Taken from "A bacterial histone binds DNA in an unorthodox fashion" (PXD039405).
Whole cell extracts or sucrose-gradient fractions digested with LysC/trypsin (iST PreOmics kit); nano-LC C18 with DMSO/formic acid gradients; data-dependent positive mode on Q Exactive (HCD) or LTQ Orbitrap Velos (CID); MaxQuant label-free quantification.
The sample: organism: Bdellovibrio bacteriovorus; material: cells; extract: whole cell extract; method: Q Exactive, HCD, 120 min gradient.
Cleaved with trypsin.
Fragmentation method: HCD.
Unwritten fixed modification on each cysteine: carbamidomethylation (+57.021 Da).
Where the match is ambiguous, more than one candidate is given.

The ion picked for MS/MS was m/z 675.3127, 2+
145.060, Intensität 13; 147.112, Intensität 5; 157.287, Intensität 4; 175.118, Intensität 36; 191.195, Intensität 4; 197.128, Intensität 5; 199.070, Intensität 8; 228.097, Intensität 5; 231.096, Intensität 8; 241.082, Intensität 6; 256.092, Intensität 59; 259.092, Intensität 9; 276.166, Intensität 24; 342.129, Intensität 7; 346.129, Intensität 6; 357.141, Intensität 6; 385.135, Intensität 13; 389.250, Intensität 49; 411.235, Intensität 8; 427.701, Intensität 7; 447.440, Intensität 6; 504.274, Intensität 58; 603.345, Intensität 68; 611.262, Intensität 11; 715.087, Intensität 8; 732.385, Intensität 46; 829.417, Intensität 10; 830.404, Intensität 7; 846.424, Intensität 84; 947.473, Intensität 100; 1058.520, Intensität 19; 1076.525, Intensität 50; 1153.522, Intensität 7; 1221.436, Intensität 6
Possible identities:
1. GSEETNEVDLTR	99%
Mods: none | Chemical formula: C53H88N16O25 | Calculated monoisotopic mass: 1348.6107 Da | Matched intensity: 84% | Bond coverage: 10 of 11 | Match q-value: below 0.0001 | Order not fixed by the main ion series: G1-S2
Peak annotations:
145.060, Intensität 13 [b2+]; 147.112, Intensität 5 [?]; 157.287, Intensität 4 [?]; 175.118, Intensität 36 [y1+]; 191.195, Intensität 4 [?]; 197.128, Intensität 5 [?]; 199.070, Intensität 8 [?]; 228.097, Intensität 5 [?]; 231.096, Intensität 8 [int ET]; 241.082, Intensität 6 [int EE-H2O]; 256.092, Intensität 59 [b3-H2O+]; 259.092, Intensität 9 [int EE]; 276.166, Intensität 24 [y2+]; 342.129, Intensität 7 [?]; 346.129, Intensität 6 [?]; 357.141, Intensität 6 [?]; 385.135, Intensität 13 [b4-H2O+]; 389.250, Intensität 49 [y3+]; 411.235, Intensität 8 [?]; 427.701, Intensität 7 [?]; 447.440, Intensität 6 [?]; 504.274, Intensität 58 [y4+]; 603.345, Intensität 68 [y5+]; 611.262, Intensität 11 [?]; 715.087, Intensität 8 [?]; 732.385, Intensität 46 [y6+]; 829.417, Intensität 10 [?]; 830.404, Intensität 7 [?]; 846.424, Intensität 84 [y7+]; 947.473, Intensität 100 [y8+]; 1058.520, Intensität 19 [y9-H2O+]; 1076.525, Intensität 50 [y9+]; 1153.522, Intensität 7 [?]; 1221.436, Intensität 6 [?]